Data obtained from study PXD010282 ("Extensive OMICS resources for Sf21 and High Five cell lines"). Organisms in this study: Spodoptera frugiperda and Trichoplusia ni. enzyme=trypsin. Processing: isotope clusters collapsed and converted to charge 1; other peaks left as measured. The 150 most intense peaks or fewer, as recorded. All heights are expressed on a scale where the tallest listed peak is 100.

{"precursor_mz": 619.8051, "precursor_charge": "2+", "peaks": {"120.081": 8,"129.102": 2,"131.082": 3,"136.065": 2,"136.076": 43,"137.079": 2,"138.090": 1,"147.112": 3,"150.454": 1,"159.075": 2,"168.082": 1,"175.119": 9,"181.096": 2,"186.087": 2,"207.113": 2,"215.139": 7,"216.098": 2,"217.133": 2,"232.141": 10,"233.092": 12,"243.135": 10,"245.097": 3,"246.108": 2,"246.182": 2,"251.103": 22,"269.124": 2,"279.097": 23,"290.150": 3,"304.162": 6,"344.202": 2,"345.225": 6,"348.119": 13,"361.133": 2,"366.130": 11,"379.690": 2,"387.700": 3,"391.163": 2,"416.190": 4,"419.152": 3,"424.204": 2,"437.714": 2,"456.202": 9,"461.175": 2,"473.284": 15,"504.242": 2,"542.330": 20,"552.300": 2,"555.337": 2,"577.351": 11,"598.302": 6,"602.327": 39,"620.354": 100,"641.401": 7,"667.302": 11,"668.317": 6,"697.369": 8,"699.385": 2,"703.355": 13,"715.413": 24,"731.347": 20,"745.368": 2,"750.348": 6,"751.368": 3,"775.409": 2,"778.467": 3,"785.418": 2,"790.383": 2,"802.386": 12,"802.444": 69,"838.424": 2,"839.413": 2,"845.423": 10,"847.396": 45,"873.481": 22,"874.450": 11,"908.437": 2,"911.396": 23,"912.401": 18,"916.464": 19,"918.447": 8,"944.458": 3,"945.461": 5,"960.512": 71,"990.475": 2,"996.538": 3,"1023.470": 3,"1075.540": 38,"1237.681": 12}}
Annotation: [(131.08, "int. SA-CO"), (136.08, "immonium Y"), (137.08, "immonium Y isotope"), (159.08, "int. SA"), (175.12, "y1+"), (215.14, "int. LE-CO"), (232.14, "y2+"), (243.14, "int. LE"), (246.11, "int. SAS"), (251.10, "a2+"), (279.10, "b2+"), (345.23, "y3+"), (348.12, "b3-H2O+"), (361.13, "int. DSAS"), (366.13, "b3+"), (473.28, "y4+"), (602.33, "y5+"), (715.41, "y6+"), (785.42, "y7-NH3+"), (802.44, "y7+"), (873.48, "y8+"), (960.51, "y9+"), (1075.54, "y10+")]
Sequences that fit:
* YDSASLEQLGR (confidence 0.99)
Modified residues: none; Formula: C52H83N15O20; Monoisotopic mass: 1237.5939 Da; Error: +1.4 ppm; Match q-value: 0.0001; Residues whose order the peaks leave open: none